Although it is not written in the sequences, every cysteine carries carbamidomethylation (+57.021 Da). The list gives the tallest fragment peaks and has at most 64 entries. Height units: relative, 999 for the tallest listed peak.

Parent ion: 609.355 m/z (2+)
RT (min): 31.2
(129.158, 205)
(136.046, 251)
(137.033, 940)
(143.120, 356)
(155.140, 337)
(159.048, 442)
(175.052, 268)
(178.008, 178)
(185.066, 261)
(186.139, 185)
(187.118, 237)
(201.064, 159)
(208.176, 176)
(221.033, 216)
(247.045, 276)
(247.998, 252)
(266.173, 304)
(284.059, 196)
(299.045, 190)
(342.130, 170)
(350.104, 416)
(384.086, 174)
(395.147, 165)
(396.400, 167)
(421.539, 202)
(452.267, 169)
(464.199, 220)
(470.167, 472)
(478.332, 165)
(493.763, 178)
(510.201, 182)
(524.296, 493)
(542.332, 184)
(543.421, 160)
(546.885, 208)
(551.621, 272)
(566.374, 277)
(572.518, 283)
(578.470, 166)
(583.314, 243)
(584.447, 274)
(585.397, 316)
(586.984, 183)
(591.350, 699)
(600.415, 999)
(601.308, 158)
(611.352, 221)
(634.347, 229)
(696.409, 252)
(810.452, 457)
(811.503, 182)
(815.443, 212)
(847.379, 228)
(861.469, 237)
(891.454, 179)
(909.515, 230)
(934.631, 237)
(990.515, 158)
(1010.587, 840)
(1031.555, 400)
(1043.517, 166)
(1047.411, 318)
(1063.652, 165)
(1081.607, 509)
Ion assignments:
mz,ion
583.314,y5
696.409,y6 +L
810.452,y7 +N
909.515,y8 +V
1010.587,y9 +T
1081.607,y10 +A
Assignment: K[+8.0142]ATVNLLGEEK[+8.0142]
Assignment confidence: strong
Theoretical neutral mass: 1216.6998 Da | Intensity explained: 14% | Backbone bonds with an ion: 6 of 10 | Protein: Receptor expression-enhancing protein 5 (REEP5, Q00765) | Taxon: Homo sapiens | Neutral mass: 1216.695 Da

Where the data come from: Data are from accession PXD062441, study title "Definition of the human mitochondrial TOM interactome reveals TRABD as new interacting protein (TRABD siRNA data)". The biological source of the sample is Homo sapiens. SILAC-labelled HEK293 Flp-In T-REx cells, siRNA knockdown for 72 h, equal lysate amounts mixed, urea lysis, reduction/alkylation, tryptic in-solution digestion; Vanquish Neo UHPLC coupled to Orbitrap Ascend Tribrid. Sample details: strain: HEK293 Flp-In T-REx; material: whole cell lysate; medium: SILAC DMEM high glucose with 10% dialyzed FBS; time: 72 h after siRNA transfection; silac mix: TRABD siRNA versus non-targeting siRNA. Enzyme: trypsin. The spectra come from Orbitrap Ascend, and fragmentation was by HCD.